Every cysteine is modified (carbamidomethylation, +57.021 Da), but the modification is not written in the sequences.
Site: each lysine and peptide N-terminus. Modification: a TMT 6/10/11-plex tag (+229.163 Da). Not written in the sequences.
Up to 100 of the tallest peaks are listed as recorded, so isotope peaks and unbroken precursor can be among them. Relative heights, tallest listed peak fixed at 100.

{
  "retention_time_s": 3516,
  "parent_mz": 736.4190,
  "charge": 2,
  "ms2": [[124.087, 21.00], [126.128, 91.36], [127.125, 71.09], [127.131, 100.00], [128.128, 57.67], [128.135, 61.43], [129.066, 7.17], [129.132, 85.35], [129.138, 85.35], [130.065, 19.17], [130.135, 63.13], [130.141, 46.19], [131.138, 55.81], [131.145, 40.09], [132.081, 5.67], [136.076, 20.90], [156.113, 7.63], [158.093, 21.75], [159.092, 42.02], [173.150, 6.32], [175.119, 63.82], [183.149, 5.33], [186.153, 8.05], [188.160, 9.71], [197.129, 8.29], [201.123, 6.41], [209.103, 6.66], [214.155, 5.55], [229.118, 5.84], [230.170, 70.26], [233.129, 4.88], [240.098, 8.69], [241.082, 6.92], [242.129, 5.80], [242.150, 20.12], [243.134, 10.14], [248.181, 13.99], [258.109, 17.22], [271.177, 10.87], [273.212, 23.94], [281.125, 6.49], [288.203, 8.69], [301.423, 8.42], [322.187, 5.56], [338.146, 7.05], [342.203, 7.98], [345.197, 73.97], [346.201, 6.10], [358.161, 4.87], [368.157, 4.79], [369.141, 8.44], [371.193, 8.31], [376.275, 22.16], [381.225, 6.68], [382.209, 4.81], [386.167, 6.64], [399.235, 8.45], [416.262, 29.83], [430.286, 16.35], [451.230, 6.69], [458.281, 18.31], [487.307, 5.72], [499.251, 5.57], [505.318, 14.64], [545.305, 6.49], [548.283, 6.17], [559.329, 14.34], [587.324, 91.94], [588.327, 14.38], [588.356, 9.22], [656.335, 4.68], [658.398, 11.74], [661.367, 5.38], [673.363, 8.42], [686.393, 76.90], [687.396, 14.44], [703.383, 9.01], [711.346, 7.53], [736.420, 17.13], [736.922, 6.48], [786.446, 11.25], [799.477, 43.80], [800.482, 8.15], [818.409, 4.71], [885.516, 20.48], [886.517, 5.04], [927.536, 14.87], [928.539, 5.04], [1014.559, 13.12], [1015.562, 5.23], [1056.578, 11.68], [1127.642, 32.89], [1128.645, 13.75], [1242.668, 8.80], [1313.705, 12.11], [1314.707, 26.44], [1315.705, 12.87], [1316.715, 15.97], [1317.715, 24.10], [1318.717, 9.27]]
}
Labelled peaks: 175.119 is y1 | 288.203 is y2 | 416.262 is y3 | 545.305 is y4 | 673.363 is y5 | 786.446 is y6 | 885.516 is y7 | 1014.559 is y8 | 1127.642 is y9 | 345.197 is b1 | 458.281 is b2 | 587.324 is b3 | 686.393 is b4 | 799.477 is b5 | 927.536 is b6 | 1056.578 is b7 | 158.093 is y1-NH3 | 271.177 is y2-NH3 | 399.235 is y3-NH3 | 656.335 is y5-NH3 | 430.286 is a2 | 559.329 is a3 | 658.398 is a4 | 736.420 is precursor^2 | 201.123 is internal-EV-CO | 214.155 is internal-LQ-CO | 229.118 is internal-EV | 240.098 is internal-QE-H2O | 242.150 is internal-LQ | 243.134 is internal-IE | 258.109 is internal-QE | 342.203 is internal-IEV | 368.157 is internal-QEQ-H2O | 371.193 is internal-LQE | 386.167 is internal-QEQ | 499.251 is internal-LQEQ | 230.170 is intact tag | 126.128 is reporter ion | 127.125 is reporter ion | 127.131 is reporter ion | 128.128 is reporter ion | 128.135 is reporter ion | 129.132 is reporter ion | 129.138 is reporter ion | 130.135 is reporter ion | 130.141 is reporter ion | 131.138 is reporter ion | 131.145 is reporter ion | 346.201 is b1 M+1 | 588.327 is b3 M+1 | 687.396 is b4 M+1 | 736.922 is precursor^2 M+1 | 800.482 is b5 M+1 | 886.517 is y7 M+1 | 928.539 is b6 M+1 | 1015.562 is y8 M+1 | 1128.645 is y9 M+1
Possible sequences:
  DIEVLQEQIR 99%
Elemental formula: C61[13C]4H111N16[15N]O21 | Monoisotopic mass: 1470.8245 Da | Mass error: -0.7 ppm | Share of listed intensity explained: 78% | Cleavages seen: 9 of 9 | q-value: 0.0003 | Protein match: Protein FAM81A (Fam81a, Q3UXZ6) | Organism: Mus musculus | Observed mass: 1470.823 Da | Order not fixed by the main ion series: none

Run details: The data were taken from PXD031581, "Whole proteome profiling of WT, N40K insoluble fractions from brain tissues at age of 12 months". organism=Mus musculus. Hippocampus extracted with RIPA; insoluble pellet in 8 M urea/2% SDS, in-gel digestion, TMT labeling, basic pH RP-HPLC into 80 fractions, 2.5 h C18 nanoLC gradient, Q Exactive HF data-dependent MS/MS. The sample: run type: fraction series; material: hippocampus; time: 12 months of age; extract: RIPA-insoluble fraction (8 M urea, 2% SDS); tmt mix: wild type and N40K transgenic; fraction: 32. The sample was digested using trypsin. Run on Q Exactive HF, fragmented with HCD.